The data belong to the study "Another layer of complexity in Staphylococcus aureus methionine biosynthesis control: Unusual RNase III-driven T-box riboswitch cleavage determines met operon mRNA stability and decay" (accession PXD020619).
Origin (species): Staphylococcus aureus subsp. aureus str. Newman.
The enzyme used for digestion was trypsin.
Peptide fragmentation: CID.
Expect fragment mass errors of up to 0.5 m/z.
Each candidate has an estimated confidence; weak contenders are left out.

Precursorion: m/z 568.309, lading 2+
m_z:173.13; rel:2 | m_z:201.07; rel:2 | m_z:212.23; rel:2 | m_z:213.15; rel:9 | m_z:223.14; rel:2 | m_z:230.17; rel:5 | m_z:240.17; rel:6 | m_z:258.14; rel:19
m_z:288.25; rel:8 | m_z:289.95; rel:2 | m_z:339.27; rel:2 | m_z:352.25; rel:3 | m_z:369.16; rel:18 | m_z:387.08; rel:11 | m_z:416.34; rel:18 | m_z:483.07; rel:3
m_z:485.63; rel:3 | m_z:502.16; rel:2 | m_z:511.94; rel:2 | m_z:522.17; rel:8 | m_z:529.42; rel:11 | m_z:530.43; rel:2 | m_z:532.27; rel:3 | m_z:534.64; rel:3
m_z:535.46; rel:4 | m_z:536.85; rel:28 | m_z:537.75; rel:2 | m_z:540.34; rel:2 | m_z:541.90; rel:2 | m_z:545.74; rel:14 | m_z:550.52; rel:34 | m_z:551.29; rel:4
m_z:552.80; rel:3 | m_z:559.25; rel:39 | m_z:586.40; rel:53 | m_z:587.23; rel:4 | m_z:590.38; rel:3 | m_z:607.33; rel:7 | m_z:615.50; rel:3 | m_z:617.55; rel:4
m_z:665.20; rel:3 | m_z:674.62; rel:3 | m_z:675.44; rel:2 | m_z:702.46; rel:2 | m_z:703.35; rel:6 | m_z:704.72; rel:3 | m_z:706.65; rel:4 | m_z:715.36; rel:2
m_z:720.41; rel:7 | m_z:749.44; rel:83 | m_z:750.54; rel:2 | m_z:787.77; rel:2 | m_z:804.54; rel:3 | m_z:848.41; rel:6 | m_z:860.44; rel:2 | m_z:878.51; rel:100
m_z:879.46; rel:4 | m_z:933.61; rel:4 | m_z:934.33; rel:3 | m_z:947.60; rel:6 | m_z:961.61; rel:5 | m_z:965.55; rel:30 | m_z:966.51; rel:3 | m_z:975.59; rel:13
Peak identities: {"y2": 288.25, "y3": 416.34, "y4": 529.42, "y5": 586.40, "y6": 749.44, "y7": 878.51, "y8": 965.55, "b2": 258.14, "b3": 387.08, "b5": 607.33, "b6": 720.41, "b7": 848.41, "b8": 961.61, "y7-H2O": 860.44, "y8-H2O": 947.60, "b2-H2O": 240.17, "b3-H2O": 369.16, "b4-H2O": 532.27, "b6-H2O": 702.46, "a2": 230.17, "p-H2O(2+)": 559.25, "y4+i": 530.43, "y5+i": 587.23, "y6+i": 750.54, "y7+i": 879.46, "y8+i": 966.51}
Match: (+57.02)-LSEYGLQLR
Reliability: 80%
Runners-up: anything else - 20%
Neutral mass: 1134.603 Da